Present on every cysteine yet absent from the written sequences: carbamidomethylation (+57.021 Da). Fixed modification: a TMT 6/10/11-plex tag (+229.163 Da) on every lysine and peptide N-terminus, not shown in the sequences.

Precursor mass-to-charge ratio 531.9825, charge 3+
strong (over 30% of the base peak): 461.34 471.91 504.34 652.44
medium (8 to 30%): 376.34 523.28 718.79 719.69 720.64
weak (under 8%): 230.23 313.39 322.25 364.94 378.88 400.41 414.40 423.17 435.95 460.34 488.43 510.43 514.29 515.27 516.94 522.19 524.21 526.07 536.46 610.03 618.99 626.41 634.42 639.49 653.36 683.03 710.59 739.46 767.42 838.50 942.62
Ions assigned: y1 +K (376.34), y2 +F (523.28), y3 +E (652.44), y4 +D (767.42), y5 +A (838.50), b4(2+) (322.25), b5(2+) +L (378.88), b6(2+) +A (414.40), b7 +D (942.62), b7(2+) (471.91), b8(2+) +E (536.46), b9(2+) +F (610.03), y3-18 (634.42), b4-17 (626.41), y2 isotope (524.21), y3 isotope (653.36)
Likeliest peptide: RLGSLADEFK
Match confidence: 99%
Modifications: only the fixed ones
Chemical formula: C66[13C]8H122N16[15N]2O20
Calculated monoisotopic mass: 1592.9292 Da
Mass error: -2.2 ppm
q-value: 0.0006
Source protein: X-ray repair cross-complementing protein 6 (Xrcc6, P23475)
Protein's organism: Mus musculus
Observed mass: 1592.926 Da
Order not shown by the fragments: R1-S4

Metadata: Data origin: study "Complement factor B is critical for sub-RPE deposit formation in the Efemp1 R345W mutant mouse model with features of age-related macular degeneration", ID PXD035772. organism=Mus musculus. Peptides were generated by digestion with trypsin. Spectra were recorded on Orbitrap Fusion Lumos using CID fragmentation. MS2 resolution: low (0.5 m/z tolerance).